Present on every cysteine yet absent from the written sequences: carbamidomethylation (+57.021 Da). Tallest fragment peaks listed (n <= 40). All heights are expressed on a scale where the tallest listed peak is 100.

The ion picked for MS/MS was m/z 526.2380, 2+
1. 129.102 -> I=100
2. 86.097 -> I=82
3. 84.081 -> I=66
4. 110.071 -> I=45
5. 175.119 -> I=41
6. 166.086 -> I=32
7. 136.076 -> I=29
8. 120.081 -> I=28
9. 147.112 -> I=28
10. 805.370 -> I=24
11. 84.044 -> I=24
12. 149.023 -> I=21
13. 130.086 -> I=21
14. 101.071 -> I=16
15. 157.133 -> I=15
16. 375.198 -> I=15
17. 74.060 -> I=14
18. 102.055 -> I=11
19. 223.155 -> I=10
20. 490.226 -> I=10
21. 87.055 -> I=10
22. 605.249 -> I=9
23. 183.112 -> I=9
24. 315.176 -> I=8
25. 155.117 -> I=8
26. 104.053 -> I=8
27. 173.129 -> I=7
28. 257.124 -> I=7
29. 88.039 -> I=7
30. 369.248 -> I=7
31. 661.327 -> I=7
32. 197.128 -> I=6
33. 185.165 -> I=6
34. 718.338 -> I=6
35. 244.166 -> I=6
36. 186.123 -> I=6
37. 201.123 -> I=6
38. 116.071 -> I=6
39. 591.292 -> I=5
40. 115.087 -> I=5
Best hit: VM[Oxidation]SLDDAER (prob. 99%)
Modified residues: oxidation on M2; Explained intensity: 32%; Cleavages seen: 6 of 8; From protein: Snf7-related (G4VK08); Protein positions: 118-126; Protein's organism: Schistosoma mansoni; Precursor neutral mass: 1050.461 Da
Assigned peaks:
84.044 → E-H2O immonium
86.097 → L/I immonium
88.039 → D immonium
102.055 → E immonium
104.053 → M immonium
175.119 → y1
183.112 → b2-CH4SO
375.198 → y3
490.226 → y4
605.249 → y5
718.338 → y6
805.370 → y7

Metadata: Sampled organism(s): Schistosoma mansoni. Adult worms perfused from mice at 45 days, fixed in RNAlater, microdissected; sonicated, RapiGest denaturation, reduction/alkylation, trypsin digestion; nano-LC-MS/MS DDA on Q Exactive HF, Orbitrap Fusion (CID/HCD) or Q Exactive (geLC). Digest: trypsin.